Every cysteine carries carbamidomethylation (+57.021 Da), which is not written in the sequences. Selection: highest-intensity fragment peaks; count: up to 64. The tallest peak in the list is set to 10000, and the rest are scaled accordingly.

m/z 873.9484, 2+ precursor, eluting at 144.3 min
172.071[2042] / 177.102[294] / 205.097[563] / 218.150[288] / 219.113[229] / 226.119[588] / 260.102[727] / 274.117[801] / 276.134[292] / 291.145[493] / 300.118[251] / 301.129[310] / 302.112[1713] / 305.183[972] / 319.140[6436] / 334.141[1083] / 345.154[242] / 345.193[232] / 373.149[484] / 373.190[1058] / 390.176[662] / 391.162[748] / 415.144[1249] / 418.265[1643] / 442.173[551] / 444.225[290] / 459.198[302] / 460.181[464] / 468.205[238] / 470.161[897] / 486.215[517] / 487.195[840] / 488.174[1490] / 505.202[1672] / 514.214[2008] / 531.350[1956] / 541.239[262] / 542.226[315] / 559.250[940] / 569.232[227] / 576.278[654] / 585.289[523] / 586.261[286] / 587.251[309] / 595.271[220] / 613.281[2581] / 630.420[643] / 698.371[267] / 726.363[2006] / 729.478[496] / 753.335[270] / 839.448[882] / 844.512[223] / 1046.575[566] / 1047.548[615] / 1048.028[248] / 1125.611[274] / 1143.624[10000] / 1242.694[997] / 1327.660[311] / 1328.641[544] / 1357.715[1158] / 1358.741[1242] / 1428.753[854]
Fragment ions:
| m/z | ion |
|---|---|
| 218.150 | y2 |
| 305.183 | y3 |
| 418.265 | y4 |
| 531.350 | y5 |
| 630.420 | y6 |
| 844.512 | y8 |
| 1046.575 | y10 |
| 1143.624 | y11 |
| 1242.694 | y12 |
| 1357.715 | y13 |
| 1428.753 | y14 |
| 172.071 | b2 |
| 319.140 | b3 |
| 390.176 | b4 |
| 505.202 | b5 |
| 1125.611 | y11-H2O |
| 301.129 | b3-H2O |
| 302.112 | b3-NH3 |
| 373.149 | b4-NH3 |
| 487.195 | b5-H2O |
| 488.174 | b5-NH3 |
| 586.261 | b6-H2O |
| 587.251 | b6-NH3 |
| 291.145 | a3 |
| 177.102 | GF-CO internal |
| 205.097 | GF internal |
| 219.113 | FA internal |
| 276.134 | GFA internal |
| 300.118 | PSD internal |
| 334.141 | FAD internal |
| 391.162 | GFAD internal |
| 415.144 | PSDD internal |
| 514.214 | PSDDV internal |
| 613.281 | PSDDVV internal |
Best candidate: NGFADVPSDDVVILSAK - confident
PTMs: none | Chemical formula: C77H123N19O27 | Calculated mass: 1745.8836 Da | Error: -0.8 ppm | Source protein: Peptidyl-prolyl cis-trans isomerase A (ppiA, Q59641) | Location: 169-185

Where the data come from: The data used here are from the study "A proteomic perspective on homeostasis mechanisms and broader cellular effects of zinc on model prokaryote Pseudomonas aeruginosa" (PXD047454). The origin of the sample is Pseudomonas aeruginosa PAO1. Sample details: material: cells; medium: M9 minimal medium; time: 16 h (mid-log phase). The sample was digested using trypsin. Instrument = Q Exactive.